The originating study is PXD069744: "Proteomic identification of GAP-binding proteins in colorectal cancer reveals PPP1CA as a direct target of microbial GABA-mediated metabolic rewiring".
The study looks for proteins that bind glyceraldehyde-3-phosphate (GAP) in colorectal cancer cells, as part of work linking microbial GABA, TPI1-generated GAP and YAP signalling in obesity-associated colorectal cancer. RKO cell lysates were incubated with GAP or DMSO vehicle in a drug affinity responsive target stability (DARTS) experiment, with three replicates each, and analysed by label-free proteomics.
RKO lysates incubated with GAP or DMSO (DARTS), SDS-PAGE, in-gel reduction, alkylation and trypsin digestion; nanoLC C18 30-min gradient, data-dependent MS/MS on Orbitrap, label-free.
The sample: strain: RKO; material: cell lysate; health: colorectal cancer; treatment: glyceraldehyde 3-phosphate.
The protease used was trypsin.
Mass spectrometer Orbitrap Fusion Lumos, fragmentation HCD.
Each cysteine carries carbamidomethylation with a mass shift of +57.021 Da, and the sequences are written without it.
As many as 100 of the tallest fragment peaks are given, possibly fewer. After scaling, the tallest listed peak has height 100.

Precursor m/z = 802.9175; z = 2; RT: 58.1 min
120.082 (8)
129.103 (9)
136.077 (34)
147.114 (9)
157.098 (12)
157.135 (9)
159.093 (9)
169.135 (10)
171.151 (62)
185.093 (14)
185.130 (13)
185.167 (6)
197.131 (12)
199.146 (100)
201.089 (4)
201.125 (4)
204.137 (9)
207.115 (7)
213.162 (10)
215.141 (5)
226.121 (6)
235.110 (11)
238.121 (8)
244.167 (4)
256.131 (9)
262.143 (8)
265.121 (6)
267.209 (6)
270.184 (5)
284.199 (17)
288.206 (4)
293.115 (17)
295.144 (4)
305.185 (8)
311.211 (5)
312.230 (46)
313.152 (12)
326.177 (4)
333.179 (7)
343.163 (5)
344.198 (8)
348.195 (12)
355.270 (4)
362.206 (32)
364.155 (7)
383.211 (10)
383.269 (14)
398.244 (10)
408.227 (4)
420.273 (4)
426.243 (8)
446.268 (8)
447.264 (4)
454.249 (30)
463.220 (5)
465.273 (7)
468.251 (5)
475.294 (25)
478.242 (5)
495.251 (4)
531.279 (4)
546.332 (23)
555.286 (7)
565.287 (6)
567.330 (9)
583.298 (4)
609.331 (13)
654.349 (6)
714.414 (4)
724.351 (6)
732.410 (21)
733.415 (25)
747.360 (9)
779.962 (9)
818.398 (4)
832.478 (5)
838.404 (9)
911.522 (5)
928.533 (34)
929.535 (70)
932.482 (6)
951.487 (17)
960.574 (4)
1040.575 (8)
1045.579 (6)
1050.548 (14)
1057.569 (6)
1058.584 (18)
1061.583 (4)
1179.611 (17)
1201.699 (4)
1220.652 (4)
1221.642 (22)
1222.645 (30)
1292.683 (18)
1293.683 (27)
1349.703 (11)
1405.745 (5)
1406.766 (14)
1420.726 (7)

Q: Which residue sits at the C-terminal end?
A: Lysine, symbol K.

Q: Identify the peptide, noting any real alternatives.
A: SPAGLQ[+0.9840]VLNDYLADK
Assignment confidence: 99%

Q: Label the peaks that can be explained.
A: 129.103 = y1-H2O, 136.077 = Imm-Y, 147.114 = y1, 157.098 = a2, 185.093 = b2, 226.121 = internal-PAG, 238.121 = b3-H2O, 256.131 = b3, 262.143 = y2, 295.144 = b4-H2O, 313.152 = b4, 333.179 = y3, 343.163 = internal-LND, 348.195 = internal-YLA, 398.244 = a5, 408.227 = b5-H2O, 426.243 = b5, 446.268 = y4, 463.220 = internal-DYLA, 468.251 = internal-PAGLQ[+0.9840], 555.286 = b6, 609.331 = y5, 654.349 = b7, 724.351 = y6, 838.404 = y7, 951.487 = y8, 1050.548 = y9, 1179.611 = y10, 1292.683 = y11, 1293.683 = y11 isotope, 1349.703 = y12, 1420.726 = y13

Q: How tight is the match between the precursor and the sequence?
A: The theoretical m/z is 802.9120, which gives an error of +6.9 ppm.